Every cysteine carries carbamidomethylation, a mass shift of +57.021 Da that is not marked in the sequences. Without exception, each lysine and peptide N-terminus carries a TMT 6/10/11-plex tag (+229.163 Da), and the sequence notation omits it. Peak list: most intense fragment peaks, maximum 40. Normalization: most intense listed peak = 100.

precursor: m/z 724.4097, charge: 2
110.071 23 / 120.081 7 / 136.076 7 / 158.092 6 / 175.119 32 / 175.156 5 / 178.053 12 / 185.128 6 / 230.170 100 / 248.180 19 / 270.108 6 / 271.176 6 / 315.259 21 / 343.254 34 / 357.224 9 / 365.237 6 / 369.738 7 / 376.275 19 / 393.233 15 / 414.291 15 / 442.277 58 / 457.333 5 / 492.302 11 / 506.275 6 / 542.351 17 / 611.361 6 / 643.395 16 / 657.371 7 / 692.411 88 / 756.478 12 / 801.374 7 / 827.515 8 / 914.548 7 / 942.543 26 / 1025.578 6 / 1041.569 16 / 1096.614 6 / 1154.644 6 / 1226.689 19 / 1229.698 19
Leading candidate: LAQTIADM[Oxidation]ALR, probability 0.99
Elemental formula: C59[13C]4H111N16[15N]O19S
Theoretical neutral mass: 1446.8067 Da
Error: -1.3 ppm
Share of listed intensity explained: 68%
Cleavages seen: 8 of 10
Peaks accounted for:
230.170 → intact tag
692.411 → parent-CH4SO^2
442.277 → y4-CH4SO
343.254 → b1
175.119 → y1
942.543 → b7
315.259 → a1
542.351 → b3
643.395 → b4
1041.569 → y10-CH4SO
414.291 → b2
756.478 → b5
827.515 → b6
914.548 → a7
1025.578 → b8-CH4SO
506.275 → y4
1096.614 → b9-CH4SO
158.092 → y1-NH3
271.176 → y2-NH3

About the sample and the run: Proteins were digested with trypsin.